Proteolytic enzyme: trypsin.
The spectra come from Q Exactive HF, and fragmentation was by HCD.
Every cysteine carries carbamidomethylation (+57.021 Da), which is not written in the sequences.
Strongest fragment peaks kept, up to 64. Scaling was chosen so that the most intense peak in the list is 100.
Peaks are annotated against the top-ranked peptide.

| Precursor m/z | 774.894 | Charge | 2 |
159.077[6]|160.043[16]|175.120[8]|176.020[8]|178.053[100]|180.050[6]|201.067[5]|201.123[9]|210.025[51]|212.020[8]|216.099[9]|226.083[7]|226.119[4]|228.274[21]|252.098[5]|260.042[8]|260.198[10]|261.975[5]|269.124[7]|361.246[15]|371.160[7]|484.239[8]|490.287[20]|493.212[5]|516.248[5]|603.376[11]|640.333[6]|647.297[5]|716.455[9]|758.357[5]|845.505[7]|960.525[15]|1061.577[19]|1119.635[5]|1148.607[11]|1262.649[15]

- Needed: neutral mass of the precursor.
  1547.773 Da [(m/z − 1.00728) × 2].

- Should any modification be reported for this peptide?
  No modification to report.

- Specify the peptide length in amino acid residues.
  The peptide is 14 residues long.

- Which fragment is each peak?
  y2 at 260.198 | y3 at 361.246 | y4 at 490.287 | y5 at 603.376 | y6 at 716.455 | y7 at 845.505 | y8 at 960.525 | y9 at 1061.577 | y10 at 1148.607 | y11 at 1262.649 | b2 at 159.077 | b3-H2O at 269.124

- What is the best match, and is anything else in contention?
  ASQNSTDELIETLK
Match confidence: confident, 99%

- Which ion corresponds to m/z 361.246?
  m/z 361.246 is identified as y3, representing the last 3 residues (TLK), charge 1+.